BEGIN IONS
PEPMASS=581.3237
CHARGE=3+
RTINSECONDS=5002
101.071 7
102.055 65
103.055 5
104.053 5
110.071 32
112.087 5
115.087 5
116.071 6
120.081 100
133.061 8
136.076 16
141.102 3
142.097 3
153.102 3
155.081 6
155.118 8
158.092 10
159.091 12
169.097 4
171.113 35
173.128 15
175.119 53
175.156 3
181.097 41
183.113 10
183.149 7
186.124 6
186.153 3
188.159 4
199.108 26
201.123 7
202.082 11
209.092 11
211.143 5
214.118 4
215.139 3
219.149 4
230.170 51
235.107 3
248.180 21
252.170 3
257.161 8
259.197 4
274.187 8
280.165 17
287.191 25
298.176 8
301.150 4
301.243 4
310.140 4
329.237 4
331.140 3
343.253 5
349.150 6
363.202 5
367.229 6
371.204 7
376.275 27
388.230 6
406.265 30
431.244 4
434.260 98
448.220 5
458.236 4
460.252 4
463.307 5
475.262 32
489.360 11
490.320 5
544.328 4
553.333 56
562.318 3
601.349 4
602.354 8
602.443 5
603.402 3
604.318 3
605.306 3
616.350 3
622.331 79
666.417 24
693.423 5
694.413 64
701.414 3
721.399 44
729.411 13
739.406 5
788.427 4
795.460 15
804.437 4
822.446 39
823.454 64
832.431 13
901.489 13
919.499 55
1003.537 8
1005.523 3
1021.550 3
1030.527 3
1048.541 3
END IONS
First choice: [TMT6plex]-GFFIEPTVFSNVR - 0.99
Modified residues: a TMT 6/10/11-plex tag on the N-terminus
Molecular formula: C80[13C]4H125N18[15N]O21
Monoisotopic mass: 1740.9402 Da
Precursor error: +5.2 ppm
Matched intensity: 78%
Bond coverage: 11 of 12
Order taken from the database: F3-I4
Fragment annotation:
m/z 102.055: imm E
m/z 112.087: imm R-NH3
m/z 120.081: imm F
m/z 158.092: y(1)-NH3
m/z 171.113: internal-PT-CO
m/z 173.128: internal-TV-CO
m/z 175.119: y(1)
m/z 181.097: internal-PT-H2O
m/z 183.113: internal-TV-H2O
m/z 186.124: internal-NV-CO
m/z 199.108: internal-PT
m/z 201.123: internal-TV
m/z 202.082: internal-SN
m/z 214.118: internal-NV
m/z 230.170: cleaved tag
m/z 235.107: internal-FS
m/z 257.161: y(2)-NH3
m/z 259.197: a(1)
m/z 274.187: y(2)
m/z 280.165: internal-PTV-H2O
m/z 287.191: b(1)
m/z 298.176: internal-PTV
m/z 301.150: internal-SNV
m/z 331.140: internal-FSN-H2O
m/z 349.150: internal-FSN
m/z 371.204: y(3)-NH3
m/z 388.230: y(3)
m/z 406.265: a(2)
m/z 434.260: b(2)
m/z 448.220: internal-VFSN
m/z 458.236: y(4)-NH3
m/z 460.252: y(8)++
m/z 475.262: y(4)
m/z 553.333: a(3)
m/z 604.318: y(5)-H2O
m/z 605.306: y(5)-NH3
m/z 622.331: y(5)
m/z 666.417: a(4)
m/z 694.413: b(4)
m/z 721.399: y(6)
m/z 795.460: a(5)
m/z 804.437: y(7)-H2O
m/z 822.446: y(7)
m/z 823.454: b(5)
m/z 901.489: y(8)-H2O
m/z 919.499: y(8)
m/z 1003.537: b(7)-H2O
m/z 1021.550: b(7)
m/z 1030.527: y(9)-H2O
m/z 1048.541: y(9)

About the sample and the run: The sample originates from Oreochromis niloticus niloticus. Recorded for this sample: fraction: 10. Protein cleavage by trypsin. The peptide ions were fragmented by HCD; the mass spectrometer was Q Exactive.